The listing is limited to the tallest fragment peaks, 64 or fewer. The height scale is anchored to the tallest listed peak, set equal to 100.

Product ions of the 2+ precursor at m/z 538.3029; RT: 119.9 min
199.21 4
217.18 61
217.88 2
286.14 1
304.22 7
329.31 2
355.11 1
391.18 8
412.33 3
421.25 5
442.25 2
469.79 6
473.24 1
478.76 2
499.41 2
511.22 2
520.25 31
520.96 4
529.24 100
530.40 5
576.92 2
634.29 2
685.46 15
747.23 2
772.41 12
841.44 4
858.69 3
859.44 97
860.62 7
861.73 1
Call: [+229.1629]-VLGWSSPT
P(correct): 0.99
Modifications: a TMT 6/10/11-plex tag on the N-terminus
Chemical formula: C47[13C]4H79N10[15N]O14
Theoretical neutral mass: 1074.5913 Da
Error: -0.0 ppm
Intensity explained: 81%
Precursor neutral mass: 1074.591 Da
Specificity: one end was not made by the enzyme
Order not shown by the fragments: G3-W4, P7-T8
Ion assignments: {"199.21": "y2-H2O", "217.18": "y2", "304.22": "y3", "329.31": "b1", "391.18": "y4", "529.24": "precursor-H2O^2", "634.29": "y6", "685.46": "b4", "772.41": "b5", "841.44": "b6-H2O", "859.44": "b6", "860.62": "b6 13C"}

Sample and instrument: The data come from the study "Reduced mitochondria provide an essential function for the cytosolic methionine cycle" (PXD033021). Species: Paratrimastix pyriformis. Sample conditions: material: cells; tmt channels: differential centrifugation subcellular fractions (LOPIT). Digestion: trypsin. Peptides were fragmented with CID and the spectra were recorded on Orbitrap Fusion. Fragment m/z values are accurate only to about 0.5.